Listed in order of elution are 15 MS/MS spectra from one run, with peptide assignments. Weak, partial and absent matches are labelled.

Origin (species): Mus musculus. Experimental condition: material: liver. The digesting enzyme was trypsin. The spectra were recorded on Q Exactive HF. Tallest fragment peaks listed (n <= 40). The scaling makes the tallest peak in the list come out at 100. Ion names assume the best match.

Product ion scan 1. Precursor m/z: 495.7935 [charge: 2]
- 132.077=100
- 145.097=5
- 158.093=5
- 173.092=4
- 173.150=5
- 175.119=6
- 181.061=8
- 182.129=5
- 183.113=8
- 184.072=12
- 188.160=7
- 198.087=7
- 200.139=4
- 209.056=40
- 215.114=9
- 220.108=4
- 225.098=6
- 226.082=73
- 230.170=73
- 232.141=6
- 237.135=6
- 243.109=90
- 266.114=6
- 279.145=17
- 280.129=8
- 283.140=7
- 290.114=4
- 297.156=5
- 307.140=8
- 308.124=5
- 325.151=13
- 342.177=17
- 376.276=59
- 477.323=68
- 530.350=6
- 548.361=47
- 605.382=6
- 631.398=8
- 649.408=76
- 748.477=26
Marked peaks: 376.28 y1 | 477.32 y2 | 548.36 y3 | 649.41 y4 | 748.48 y5 | 243.11 b2 | 342.18 b3 | 530.35 y3-H2O | 631.40 y4-H2O | 225.10 b2-H2O | 226.08 b2-NH3 | 325.15 b3-NH3 | 215.11 a2 | 145.10 int(TA-CO) | 173.09 int(TA) | 230.17 cleaved tag
Top hit: NQVTATK(tmt)
How sure: 99%
Cleavages seen: 5 of 6; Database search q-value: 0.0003; Observed mass: 989.572 Da; Residues whose order the peaks leave open: N1-Q2

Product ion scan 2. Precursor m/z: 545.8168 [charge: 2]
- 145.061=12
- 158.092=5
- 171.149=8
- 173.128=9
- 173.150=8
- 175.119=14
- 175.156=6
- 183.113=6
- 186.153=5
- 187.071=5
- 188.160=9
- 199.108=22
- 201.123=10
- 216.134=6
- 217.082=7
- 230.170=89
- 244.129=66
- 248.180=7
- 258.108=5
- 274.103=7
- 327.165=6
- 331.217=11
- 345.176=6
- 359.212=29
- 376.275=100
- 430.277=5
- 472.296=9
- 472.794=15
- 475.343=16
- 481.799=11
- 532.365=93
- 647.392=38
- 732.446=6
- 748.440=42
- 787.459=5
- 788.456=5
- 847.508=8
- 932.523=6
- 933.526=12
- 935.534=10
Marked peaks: 376.28 y1 | 475.34 y2 | 532.37 y3 | 647.39 y4 | 748.44 y5 | 847.51 y6 | 145.06 b2 | 244.13 b3 | 216.13 a3 | 173.13 int(VT-CO) | 183.11 int(VT-H2O) | 201.12 int(VT) | 217.08 int(TD) | 274.10 int(TDG) | 230.17 cleaved tag
Top hit: SGVVTDGVK(tmt)
How sure: 99%
Cleavages seen: 7 of 8; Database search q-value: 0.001; Observed mass: 1089.619 Da; Residues whose order the peaks leave open: S1-G2

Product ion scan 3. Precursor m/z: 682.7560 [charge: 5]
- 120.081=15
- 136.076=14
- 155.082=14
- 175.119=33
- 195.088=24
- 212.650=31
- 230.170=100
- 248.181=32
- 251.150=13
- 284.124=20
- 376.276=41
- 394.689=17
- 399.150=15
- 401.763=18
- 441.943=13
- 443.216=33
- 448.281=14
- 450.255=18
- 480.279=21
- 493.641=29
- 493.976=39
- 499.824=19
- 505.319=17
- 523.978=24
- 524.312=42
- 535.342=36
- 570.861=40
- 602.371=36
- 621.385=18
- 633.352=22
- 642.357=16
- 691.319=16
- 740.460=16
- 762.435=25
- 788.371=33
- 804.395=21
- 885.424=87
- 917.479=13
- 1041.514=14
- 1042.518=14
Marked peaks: 175.12 y1 | 691.32 y6 | 788.37 y7 | 394.69 y7(2+) | 885.42 y8 | 443.22 y8(2+) | 1041.51 y10 | 401.76 b4(2+) | 499.82 b6(2+) | 535.34 b7(2+) | 570.86 b8(2+) | 621.39 b9(2+) | 284.12 int(GPE) | 399.15 int(PEGD) | 230.17 cleaved tag | 1042.52 y10 iso1
Top hit: (tmt)-ASGK(tmt)PVAATM(ox)C(cam)IGPEGDLHGVPPGEC(cam)AVR with an M+2 precursor
How sure: 65%
Alternative assignments: (tmt)-ASGK(tmt)PVAATMC(cam)IGP(ox)EGDLHGVPPGEC(cam)AVR with an M+2 precursor (20%)
The doubt is over which residue is modified.
Observed mass: 3408.744 Da (M+2 peak)

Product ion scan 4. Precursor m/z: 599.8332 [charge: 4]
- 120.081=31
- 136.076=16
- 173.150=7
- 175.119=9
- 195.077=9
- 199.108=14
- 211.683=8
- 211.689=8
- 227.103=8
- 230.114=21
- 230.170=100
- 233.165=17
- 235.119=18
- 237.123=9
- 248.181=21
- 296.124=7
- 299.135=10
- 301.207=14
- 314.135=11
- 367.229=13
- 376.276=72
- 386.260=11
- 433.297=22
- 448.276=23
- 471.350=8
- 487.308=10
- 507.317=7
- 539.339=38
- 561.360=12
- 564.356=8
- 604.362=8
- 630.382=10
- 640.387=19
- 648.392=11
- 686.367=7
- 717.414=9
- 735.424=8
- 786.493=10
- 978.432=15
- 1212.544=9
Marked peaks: 376.28 y1 | 433.30 y2 | 604.36 y4 | 301.21 b1 | 448.28 b2 | 561.36 b3 | 648.39 b4 | 735.42 b5 | 630.38 b4-H2O | 717.41 b5-H2O | 296.12 int(SPE-H2O) | 314.14 int(SPE) | 120.08 Imm-F | 230.17 cleaved tag
Top hit: (tmt)-AFLSSPEHVNRPIN(deam)GNGK(tmt)
How sure: 60%
Alternative assignments: (tmt)-AFLSSPEHVN(deam)RPINGNGK(tmt) (15%)
The doubt is over which residue is modified.
Observed mass: 2395.304 Da

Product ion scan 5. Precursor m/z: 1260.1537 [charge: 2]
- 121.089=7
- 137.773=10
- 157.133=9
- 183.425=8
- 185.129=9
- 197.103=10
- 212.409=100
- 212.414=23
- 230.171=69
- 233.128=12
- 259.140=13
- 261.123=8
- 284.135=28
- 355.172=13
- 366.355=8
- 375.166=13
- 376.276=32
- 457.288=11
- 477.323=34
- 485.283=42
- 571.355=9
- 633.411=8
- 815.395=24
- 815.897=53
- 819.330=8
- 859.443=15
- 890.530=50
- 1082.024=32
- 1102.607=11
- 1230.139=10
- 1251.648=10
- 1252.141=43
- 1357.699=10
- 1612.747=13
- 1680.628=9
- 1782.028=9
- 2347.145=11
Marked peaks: 376.28 y1 | 477.32 y2 | 633.41 y4 | 890.53 y6 | 1102.61 y8 | 185.13 b2 | 485.28 b5 | 859.44 b8 | 815.40 b15(2+) | 1612.75 b15-NH3 | 157.13 a2 | 457.29 a5 | 1251.65 precursor-NH3(2+) | 375.17 int(PYN) | 230.17 cleaved tag
Top hit: IASGRPYNPSMSRPDAWGVTK(tmt)
How sure: 90%
Cleavages seen: 8 of 20; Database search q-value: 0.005; Observed mass: 2518.293 Da; Residues whose order the peaks leave open: I1-A2, S3-R5, P6-N8, P9-R13, P14-D15, A16-W17, G18-V19

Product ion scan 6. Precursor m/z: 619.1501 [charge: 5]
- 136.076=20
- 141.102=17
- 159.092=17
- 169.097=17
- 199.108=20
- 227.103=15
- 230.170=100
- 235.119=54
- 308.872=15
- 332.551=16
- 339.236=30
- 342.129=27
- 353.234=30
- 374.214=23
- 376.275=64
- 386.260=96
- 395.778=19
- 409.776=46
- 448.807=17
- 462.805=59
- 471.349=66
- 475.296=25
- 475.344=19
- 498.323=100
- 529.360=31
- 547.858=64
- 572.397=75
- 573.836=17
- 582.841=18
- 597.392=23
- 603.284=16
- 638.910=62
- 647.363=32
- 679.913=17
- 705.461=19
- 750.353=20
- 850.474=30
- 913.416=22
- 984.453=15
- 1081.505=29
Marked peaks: 376.28 y1 | 475.34 y2 | 572.40 y3 | 529.36 y5(2+) | 679.91 y7(2+) | 850.47 y10(2+) | 471.35 b2 | 705.46 b4 | 353.23 b4(2+) | 409.78 b5(2+) | 475.30 b6(2+) | 582.84 b8(2+) | 647.36 b9(2+) | 573.84 b8-H2O(2+) | 342.13 int(PED) | 159.09 Imm-W | 230.17 cleaved tag
Top hit: IK(tmt)PHLMSQEVPEDWDK(tmt)QPVK(tmt)
How sure: 99%
Cleavages seen: 12 of 19; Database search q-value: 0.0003; Observed mass: 3090.714 Da; Residues whose order the peaks leave open: I1-K2, P3-H4, S7-Q8, P11-D13, W14-D15, K16-Q17

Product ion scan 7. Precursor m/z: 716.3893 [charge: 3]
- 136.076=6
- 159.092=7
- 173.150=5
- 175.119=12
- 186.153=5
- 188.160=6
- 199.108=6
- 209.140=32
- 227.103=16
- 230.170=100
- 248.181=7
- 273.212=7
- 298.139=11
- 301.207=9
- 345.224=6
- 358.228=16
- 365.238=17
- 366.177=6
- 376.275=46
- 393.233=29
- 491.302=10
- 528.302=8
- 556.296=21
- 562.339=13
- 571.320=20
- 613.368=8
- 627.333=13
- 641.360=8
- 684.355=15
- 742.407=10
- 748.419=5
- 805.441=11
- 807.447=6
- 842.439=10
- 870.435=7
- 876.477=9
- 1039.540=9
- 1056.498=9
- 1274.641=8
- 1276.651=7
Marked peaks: 376.28 y1 | 393.23 b1 | 556.30 b2 | 627.33 b3 | 684.36 b4 | 870.44 b5 | 1056.50 b7 | 365.24 a1 | 528.30 a2 | 842.44 a5 | 136.08 Imm-Y | 159.09 Imm-W | 230.17 cleaved tag
Top hit: (tmt)-YYAGWADK(tmt)YHGK(tmt) with an M+1 precursor
How sure: 90%
Cleavages seen: 7 of 11; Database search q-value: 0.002; Observed mass: 2146.146 Da (M+1 peak); Residues whose order the peaks leave open: A6-D7, K8-G11

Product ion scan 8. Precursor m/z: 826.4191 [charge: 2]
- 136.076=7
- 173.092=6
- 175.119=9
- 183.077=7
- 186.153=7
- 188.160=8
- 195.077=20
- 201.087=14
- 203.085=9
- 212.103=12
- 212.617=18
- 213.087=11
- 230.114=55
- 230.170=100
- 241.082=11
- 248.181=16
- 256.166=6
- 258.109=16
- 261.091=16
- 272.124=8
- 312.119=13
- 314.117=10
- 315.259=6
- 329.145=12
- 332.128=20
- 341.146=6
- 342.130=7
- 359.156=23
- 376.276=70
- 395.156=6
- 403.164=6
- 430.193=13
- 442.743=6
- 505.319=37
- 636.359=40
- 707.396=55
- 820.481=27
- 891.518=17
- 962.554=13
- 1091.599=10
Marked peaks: 376.28 y1 | 505.32 y2 | 636.36 y3 | 707.40 y4 | 820.48 y5 | 891.52 y6 | 962.55 y7 | 1091.60 y8 | 230.11 b2 | 359.16 b3 | 430.19 b4 | 212.10 b2-H2O | 213.09 b2-NH3 | 341.15 b3-H2O | 342.13 b3-NH3 | 173.09 int(EA-CO) | 183.08 int(EA-H2O) | 201.09 int(EA) | 203.09 int(AM) | 256.17 int(AAL) | 258.11 int(QE) | 261.09 int(ME) | 272.12 int(EAA) | 314.12 int(EAM-H2O) | 329.15 int(QEA) | 332.13 int(EAM) | 403.16 int(AMEA) | 230.17 cleaved tag
Top hit: TQEAMEAALAMEK(tmt)
How sure: 99%
Cleavages seen: 11 of 12; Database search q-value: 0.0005; Observed mass: 1650.824 Da; Residues whose order the peaks leave open: T1-Q2

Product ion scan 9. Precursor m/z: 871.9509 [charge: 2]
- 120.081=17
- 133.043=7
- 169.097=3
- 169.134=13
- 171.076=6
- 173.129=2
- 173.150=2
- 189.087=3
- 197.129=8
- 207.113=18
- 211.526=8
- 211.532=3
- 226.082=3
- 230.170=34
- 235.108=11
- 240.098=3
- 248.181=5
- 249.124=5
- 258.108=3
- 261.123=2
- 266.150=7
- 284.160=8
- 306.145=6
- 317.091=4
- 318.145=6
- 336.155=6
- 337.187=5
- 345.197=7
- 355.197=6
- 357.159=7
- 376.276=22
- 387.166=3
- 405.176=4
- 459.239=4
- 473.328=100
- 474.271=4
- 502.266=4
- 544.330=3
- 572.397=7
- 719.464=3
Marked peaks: 376.28 y1 | 473.33 y2 | 572.40 y3 | 719.46 y4 | 235.11 b2 | 336.16 b3 | 318.15 b3-H2O | 405.18 b4-H2O | 207.11 a2 | 169.13 int(PV-CO) | 171.08 int(TS-H2O) | 189.09 int(TS) | 197.13 int(PV) | 249.12 int(FT) | 266.15 int(PVS-H2O) | 284.16 int(PVS) | 306.15 int(SAF) | 355.20 int(PVSA) | 357.16 int(C(cam)PV) | 502.27 int(PVSAF) | 120.08 Imm-F | 133.04 Imm-C(cam) | 230.17 cleaved tag
Top hit: SFTSSC(cam)PVSAFVPK(tmt)
How sure: 85%
Cleavages seen: 6 of 13; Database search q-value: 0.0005; Observed mass: 1741.887 Da; Residues whose order the peaks leave open: S1-F2, S4-A10

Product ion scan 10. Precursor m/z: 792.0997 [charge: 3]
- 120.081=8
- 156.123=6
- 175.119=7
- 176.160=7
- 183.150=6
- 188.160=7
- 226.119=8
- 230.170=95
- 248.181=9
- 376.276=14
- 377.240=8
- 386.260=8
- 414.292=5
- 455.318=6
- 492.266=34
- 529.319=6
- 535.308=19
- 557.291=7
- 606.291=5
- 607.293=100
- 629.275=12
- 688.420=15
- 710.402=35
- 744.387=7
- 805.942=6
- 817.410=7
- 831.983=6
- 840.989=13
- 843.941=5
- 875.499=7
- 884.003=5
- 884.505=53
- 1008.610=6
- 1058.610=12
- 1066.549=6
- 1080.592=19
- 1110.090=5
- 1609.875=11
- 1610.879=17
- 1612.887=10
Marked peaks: 688.42 y4 | 884.51 y11(2+) | 377.24 b1 | 492.27 b2 | 607.29 b3 | 843.94 b10(2+) | 875.50 y11-H2O(2+) | 120.08 Imm-F | 230.17 cleaved tag
Top hit: (tmt)-FDDPK(tmt)FEVIDK(tmt)PQS plus a sodium ion in place of a proton (+21.982 Da), site not determined
How sure: 40%
Observed mass: 2373.277 Da

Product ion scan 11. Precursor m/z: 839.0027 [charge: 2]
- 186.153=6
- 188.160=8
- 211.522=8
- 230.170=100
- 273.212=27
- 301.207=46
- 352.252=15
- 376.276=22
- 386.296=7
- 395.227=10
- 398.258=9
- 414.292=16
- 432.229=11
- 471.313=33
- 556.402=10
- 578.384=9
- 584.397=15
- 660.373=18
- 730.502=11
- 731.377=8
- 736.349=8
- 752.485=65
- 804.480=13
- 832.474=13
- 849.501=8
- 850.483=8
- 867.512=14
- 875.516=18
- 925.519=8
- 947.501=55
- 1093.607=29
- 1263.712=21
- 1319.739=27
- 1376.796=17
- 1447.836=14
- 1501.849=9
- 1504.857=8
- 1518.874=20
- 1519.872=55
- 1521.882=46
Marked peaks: 376.28 y1 | 730.50 y4 | 867.51 y5 | 1093.61 y7 | 1263.71 y9 | 1376.80 y10 | 301.21 b1 | 414.29 b2 | 471.31 b3 | 584.40 b4 | 947.50 b7 | 849.50 y5-H2O | 850.48 y5-NH3 | 273.21 a1 | 386.30 a2 | 556.40 a4 | 230.17 cleaved tag
Top hit: (tmt)-AIGLPEDLIQK(tmt) with a sodium ion in place of a proton (+21.982 Da); the site is not settled
How sure: 90%
Observed mass: 1675.991 Da

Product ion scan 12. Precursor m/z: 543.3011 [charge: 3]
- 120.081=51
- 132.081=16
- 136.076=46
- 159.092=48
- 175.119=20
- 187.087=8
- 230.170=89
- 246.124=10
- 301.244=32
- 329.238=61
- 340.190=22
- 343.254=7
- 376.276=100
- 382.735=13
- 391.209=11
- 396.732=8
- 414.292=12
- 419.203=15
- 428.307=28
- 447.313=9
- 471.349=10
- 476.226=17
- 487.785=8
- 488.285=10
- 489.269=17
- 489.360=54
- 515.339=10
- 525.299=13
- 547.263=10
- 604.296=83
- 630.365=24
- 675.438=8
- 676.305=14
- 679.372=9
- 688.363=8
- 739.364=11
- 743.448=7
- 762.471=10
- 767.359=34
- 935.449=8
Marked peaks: 376.28 y1 | 489.36 y2 | 675.44 y3 | 762.47 y4 | 329.24 b1 | 489.27 b2 | 604.30 b3 | 767.36 b4 | 471.35 y2-H2O | 935.45 b6-H2O | 301.24 a1 | 739.36 a4 | 136.08 Imm-Y | 159.09 Imm-W | 230.17 cleaved tag
Top hit: (tmt)-VC(cam)N(deam)YVSWIK(tmt)
How sure: 99%
Cleavages seen: 8 of 8; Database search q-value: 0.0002; Observed mass: 1626.881 Da; Residues whose order the peaks leave open: none

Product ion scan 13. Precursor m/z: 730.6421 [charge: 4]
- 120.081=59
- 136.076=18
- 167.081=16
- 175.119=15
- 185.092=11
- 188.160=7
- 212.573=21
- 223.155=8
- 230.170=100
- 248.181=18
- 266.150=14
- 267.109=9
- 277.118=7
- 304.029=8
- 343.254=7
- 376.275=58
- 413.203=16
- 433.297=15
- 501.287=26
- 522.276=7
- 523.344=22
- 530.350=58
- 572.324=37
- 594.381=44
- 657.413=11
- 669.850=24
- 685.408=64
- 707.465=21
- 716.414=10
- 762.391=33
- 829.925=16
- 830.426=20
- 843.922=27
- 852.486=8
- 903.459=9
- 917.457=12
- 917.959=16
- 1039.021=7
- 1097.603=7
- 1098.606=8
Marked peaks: 376.28 y1 | 523.34 y2 | 594.38 y3 | 707.47 y4 | 522.28 b2 | 669.85 b7(2+) | 762.39 b10(2+) | 843.92 b11(2+) | 917.46 b12(2+) | 120.08 Imm-F | 136.08 Imm-Y | 230.17 cleaved tag | 917.96 b12(2+) iso1
Top hit: (tmt)-YETEK(tmt)NN(deam)GAGYFLEHLAFK(tmt)
How sure: 90%
Alternative assignments: (tmt)-YETEK(tmt)N(deam)NGAGYFLEHLAFK(tmt) (10%)
The doubt is over which residue is modified.
Cleavages seen: 9 of 18; Observed mass: 2918.539 Da; Residues whose order the peaks leave open: Y1-E2, T3-N7, G8-G10, L13-H15

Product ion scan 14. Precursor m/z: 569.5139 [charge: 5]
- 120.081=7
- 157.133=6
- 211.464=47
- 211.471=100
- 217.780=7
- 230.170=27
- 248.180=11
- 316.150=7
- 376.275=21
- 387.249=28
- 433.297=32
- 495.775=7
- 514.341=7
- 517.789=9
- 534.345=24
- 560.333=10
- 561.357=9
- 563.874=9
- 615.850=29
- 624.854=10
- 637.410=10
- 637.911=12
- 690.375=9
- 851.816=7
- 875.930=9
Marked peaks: 376.28 y1 | 433.30 y2 | 534.35 y3 | 387.25 b3(2+) | 517.79 b5(2+) | 624.85 b7(2+) | 690.38 b8(2+) | 615.85 b7-H2O(2+) | 875.93 b12-NH3(2+) | 316.15 int(SDL) | 230.17 cleaved tag
Top hit: (tmt)-K(tmt)ADC(cam)TITMADSDLLALMTGK(tmt) with an M+1 precursor
How sure: 90%
Cleavages seen: 7 of 19; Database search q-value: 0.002; Observed mass: 2842.533 Da (M+1 peak); Residues whose order the peaks leave open: K1-D3, C4-T5, I6-T7, A9-M17

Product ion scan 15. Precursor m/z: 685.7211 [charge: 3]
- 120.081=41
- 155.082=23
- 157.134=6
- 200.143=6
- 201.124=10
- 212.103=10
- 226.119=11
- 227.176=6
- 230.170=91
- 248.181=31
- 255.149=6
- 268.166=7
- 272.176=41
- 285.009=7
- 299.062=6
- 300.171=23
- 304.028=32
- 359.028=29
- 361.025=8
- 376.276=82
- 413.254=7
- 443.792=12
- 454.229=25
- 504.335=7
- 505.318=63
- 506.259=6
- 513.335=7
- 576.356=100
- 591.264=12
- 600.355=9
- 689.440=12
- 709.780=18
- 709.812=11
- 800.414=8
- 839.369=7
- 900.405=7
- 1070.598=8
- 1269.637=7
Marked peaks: 376.28 y1 | 505.32 y2 | 576.36 y3 | 689.44 y4 | 300.17 b2 | 413.25 b3 | 800.41 b6 | 272.18 a2 | 155.08 int(PG) | 212.10 int(NP) | 227.18 int(LL) | 268.17 int(PGL) | 454.23 int(PGLAD) | 230.17 cleaved tag
Top hit: WLLLC(cam)NPGLADLIAEK(tmt)
How sure: 90%
Cleavages seen: 7 of 15; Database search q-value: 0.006; Observed mass: 2054.141 Da; Residues whose order the peaks leave open: W1-L2, L4-N6, P7-L12